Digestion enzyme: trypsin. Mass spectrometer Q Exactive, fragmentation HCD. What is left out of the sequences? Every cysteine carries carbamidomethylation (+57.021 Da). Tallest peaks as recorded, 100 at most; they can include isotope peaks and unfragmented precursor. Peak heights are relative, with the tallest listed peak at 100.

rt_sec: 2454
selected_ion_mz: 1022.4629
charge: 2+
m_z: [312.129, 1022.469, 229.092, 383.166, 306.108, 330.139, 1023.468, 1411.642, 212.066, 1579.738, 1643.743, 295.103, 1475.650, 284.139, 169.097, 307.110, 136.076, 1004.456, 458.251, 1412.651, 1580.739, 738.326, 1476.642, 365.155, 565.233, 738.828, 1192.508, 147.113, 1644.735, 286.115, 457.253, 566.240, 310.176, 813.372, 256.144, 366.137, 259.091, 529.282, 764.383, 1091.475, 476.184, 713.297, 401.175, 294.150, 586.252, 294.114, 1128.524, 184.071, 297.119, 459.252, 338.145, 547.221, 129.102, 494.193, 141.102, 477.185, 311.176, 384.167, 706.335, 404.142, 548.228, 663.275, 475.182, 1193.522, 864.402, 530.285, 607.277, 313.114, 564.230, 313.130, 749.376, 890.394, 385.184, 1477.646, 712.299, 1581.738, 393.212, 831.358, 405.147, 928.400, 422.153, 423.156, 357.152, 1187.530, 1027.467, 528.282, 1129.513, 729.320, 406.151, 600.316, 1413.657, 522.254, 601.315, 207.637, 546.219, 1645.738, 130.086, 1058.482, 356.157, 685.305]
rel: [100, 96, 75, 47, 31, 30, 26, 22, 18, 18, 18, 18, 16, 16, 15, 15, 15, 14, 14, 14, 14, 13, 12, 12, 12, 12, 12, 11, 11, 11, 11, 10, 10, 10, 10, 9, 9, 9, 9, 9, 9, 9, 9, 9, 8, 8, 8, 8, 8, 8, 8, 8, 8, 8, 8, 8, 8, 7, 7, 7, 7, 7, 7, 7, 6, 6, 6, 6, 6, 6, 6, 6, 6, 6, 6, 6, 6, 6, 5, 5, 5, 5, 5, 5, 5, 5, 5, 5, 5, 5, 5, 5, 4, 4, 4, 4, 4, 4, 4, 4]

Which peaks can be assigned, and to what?
147.113 = y1+ +K; 294.150 = y2+ +M(+15.99); 586.252 = y4+ +EY; 813.372 = y6+ +NI; 928.400 = y7+ +D; 1091.475 = y8+ +Y; 1192.508 = y9+ +T; 1475.650 = y11+ +PW; 738.326 = y11++; 1643.743 = y13+ +PA; 229.092 = b2+ +NN; 330.139 = b3+ +T; 401.175 = b4+ +A; 129.102 = y1-H2O+; 130.086 = y1-NH3+; 393.212 = y3-CH4SO+; 522.254 = y4-CH4SO+; 749.376 = y6-CH4SO+; 864.402 = y7-CH4SO+; 1027.467 = y8-CH4SO+; 1128.524 = y9-CH4SO+; 1411.642 = y11-CH4SO+; 729.320 = y11-H2O++; 1579.738 = y13-CH4SO+; 212.066 = b2-NH3+; 312.129 = b3-H2O+; 313.114 = b3-NH3+; 383.166 = b4-H2O+; 141.102 = internal AP-CO; 169.097 = internal AP; 256.144 = internal PW-CO; 284.139 = internal PW; 385.184 = internal PWT; 663.275 = internal PWTYD; 136.076 = Y immonium; 313.130 = b3-H2O+ isotope; 384.167 = b4-H2O+ isotope; 738.828 = y11++ isotope; 1193.522 = y9+ isotope; 1412.651 = y11-CH4SO+ isotope; 1413.657 = y11-CH4SO+ 2nd isotope; 1476.642 = y11+ isotope; 1477.646 = y11+ 2nd isotope; 1580.739 = y13-CH4SO+ isotope; 1581.738 = y13-CH4SO+ 2nd isotope; 1644.735 = y13+ isotope; 1645.738 = y13+ 2nd isotope

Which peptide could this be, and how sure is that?
NNTAPAPWTYDNIEYM(+15.99)K
Est. probability: 0.99

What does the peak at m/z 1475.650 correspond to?
m/z 1475.650: y11+, the last 11 residues (PWTYDNIEYMK), charge 1+.

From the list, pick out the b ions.
b2, b3 and b4.